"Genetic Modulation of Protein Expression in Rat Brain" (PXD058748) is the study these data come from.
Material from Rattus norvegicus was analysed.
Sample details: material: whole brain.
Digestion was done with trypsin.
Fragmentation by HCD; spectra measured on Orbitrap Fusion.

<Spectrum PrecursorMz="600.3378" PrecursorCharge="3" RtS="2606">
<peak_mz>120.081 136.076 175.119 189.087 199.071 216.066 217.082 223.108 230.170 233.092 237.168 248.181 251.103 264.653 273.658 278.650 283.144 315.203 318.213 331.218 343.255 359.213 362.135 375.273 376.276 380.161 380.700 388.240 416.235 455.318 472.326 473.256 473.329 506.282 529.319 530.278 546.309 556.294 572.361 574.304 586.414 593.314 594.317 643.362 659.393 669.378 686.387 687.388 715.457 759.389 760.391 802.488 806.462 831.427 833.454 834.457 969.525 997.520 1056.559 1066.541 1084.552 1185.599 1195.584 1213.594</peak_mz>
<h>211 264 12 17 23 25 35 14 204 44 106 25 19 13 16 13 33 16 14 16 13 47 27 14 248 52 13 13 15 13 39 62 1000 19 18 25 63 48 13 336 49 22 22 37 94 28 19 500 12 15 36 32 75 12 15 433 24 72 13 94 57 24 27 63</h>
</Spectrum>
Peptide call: [TMT6plex]-ENTLFYSEIPK[TMT6plex], 0.99
Chemical formula: C78[13C]8H133N15[15N]2O24
Theoretical neutral mass: 1797.9918 Da
Intensity explained: 88%
Protein match: dipeptidyl-peptidase IV (Dpp8, A6J5D8)
Location: 104-114
Observed mass: 1797.992 Da
Peak identities: y1 (376.276) | y2 (473.329) | y2 2+ (237.168) | y3 (586.414) | y4 (715.457) | y5 (802.488) | b1 (359.213) | b2 (473.256) | b3 (574.304) | b4 (687.388) | b5 (834.457) | b6 (997.520) | b7 (1084.552) | b8 (1213.594) | y2-H2O (455.318) | b3-H2O (556.294) | b4-H2O (669.378) | b7-H2O (1066.541) | b8-H2O (1195.584) | a1 (331.218) | a3 (546.309) | a4 (659.393) | a5 (806.462) | a6 (969.525) | a7 (1056.559) | a8 (1185.599) | int. SE-CO (189.087) | int. SE-H2O (199.071) | int. SE (217.082) | int. YS-CO (223.108) | int. YS-H2O (233.092) | int. YS (251.103) | imm(F) (120.081) | imm(Y) (136.076) | cleaved tag (230.170)